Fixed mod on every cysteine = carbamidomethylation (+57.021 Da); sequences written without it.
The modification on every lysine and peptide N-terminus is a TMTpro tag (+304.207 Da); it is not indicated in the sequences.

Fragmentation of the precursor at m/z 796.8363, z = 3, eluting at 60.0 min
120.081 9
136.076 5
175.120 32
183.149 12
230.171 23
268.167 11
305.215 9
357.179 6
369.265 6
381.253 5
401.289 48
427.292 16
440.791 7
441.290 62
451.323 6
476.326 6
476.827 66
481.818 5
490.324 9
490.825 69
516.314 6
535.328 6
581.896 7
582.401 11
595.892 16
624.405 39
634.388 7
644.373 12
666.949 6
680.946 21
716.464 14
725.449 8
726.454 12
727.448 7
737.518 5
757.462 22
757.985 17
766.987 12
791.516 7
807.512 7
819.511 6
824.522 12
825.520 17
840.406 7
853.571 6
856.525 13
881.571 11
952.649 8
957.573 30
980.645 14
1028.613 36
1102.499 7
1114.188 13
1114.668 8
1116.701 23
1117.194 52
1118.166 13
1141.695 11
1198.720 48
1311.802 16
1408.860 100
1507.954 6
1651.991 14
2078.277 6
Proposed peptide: KGSVPLGLATVLQDLLR
Conf.: secure
Molecular formula: C96[13C]14H192N24[15N]4O29; Calculated mass: 2387.4761 Da; Neutral mass: 2387.487 Da; Stretches of unproven order: G2-S3
Matched peaks: 175.120 y1 +R, 401.289 y3 +LL, 516.314 y4 +D, 644.373 y5 +Q, 757.462 y6 +L, 856.525 y7 +V, 957.573 y8 +T, 1028.613 y9 +A, 1141.695 y10 +L, 1198.720 y11 +G, 1311.802 y12 +L, 1408.860 y13 +P, 1651.991 y16 +GSV, 737.518 b1 +K, 369.265 b1(2+), 881.571 b3 +GS, 441.290 b3(2+), 980.645 b4 +V, 490.825 b4(2+), 595.892 b6(2+) +PL, 624.405 b7(2+) +G, 680.946 b8(2+) +L, 716.464 b9(2+) +A, 766.987 b10(2+) +T, 481.818 b4-18(2+), 757.985 b10-18(2+), 807.512 b11-18(2+), 853.571 a3, 952.649 a4, 268.167 int. PLG, 357.179 int. LQD, 381.253 int. PLGL, 305.215 cleaved tag

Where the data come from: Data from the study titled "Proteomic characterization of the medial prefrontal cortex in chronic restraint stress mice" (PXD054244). The sample was taken from Mus musculus. Recorded for this sample: material: medial prefrontal cortex. enzyme=trypsin. What were the spectra measured on? Orbitrap Fusion Lumos.